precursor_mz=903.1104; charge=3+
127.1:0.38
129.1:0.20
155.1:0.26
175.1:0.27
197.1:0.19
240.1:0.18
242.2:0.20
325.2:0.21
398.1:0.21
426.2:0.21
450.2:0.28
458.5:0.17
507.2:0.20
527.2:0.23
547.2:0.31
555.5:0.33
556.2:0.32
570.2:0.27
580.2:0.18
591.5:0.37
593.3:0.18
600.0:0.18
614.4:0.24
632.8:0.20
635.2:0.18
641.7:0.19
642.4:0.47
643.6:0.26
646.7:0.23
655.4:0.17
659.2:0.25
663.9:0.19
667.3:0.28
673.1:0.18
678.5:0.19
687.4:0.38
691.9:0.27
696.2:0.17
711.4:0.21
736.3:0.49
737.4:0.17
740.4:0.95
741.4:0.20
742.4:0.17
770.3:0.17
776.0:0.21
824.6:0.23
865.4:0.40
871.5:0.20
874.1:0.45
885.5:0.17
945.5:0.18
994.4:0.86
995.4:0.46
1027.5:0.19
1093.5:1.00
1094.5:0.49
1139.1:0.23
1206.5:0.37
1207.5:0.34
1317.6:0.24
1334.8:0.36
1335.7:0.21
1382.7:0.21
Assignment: RLQEDKEQM[Oxidation]AQQLVEETQGFQR [almost certain, 99%]
Modifications: oxidation on M9
Formula: C112H183N35O41S
Theoretical neutral mass: 2706.3031 Da
Mass error: +2.3 ppm
From protein: Plectin (Plec, Q9QXS1)
Location: 2490-2511
Organism: Mus musculus
Ions assigned:
- y9, 1093.5
- y8, 994.4
- y9 M+1, 1094.5
- y6, 736.3
- b5, 642.4
- y8 M+1, 995.4
- y7, 865.4
- b11 2+, 687.4
- y10, 1206.5
- y11, 1334.8
- y10 M+1, 1207.5
- y9 2+, 547.2
- y3, 450.2
- y1, 175.1
- b17 3+, 691.9
- y11-NH3, 1317.6
- b4, 527.2
- y11 M+1, 1335.7
- b3, 398.1
- a2, 242.2
- a1, 129.1
- y4, 507.2
- b11-H2O 2+, 678.5
- b8, 1027.5
- y5, 635.2
- b6, 770.3
- y6 M+1, 737.4

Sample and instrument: Sample origin: Mus musculus. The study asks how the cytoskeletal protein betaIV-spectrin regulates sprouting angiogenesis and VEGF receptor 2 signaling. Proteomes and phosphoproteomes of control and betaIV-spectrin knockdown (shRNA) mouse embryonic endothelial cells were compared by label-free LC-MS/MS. Conditions of this sample: material: endothelial cells. The peptides were measured on Orbitrap Fusion Lumos. The fragment scans are low resolution (about ±0.5 m/z).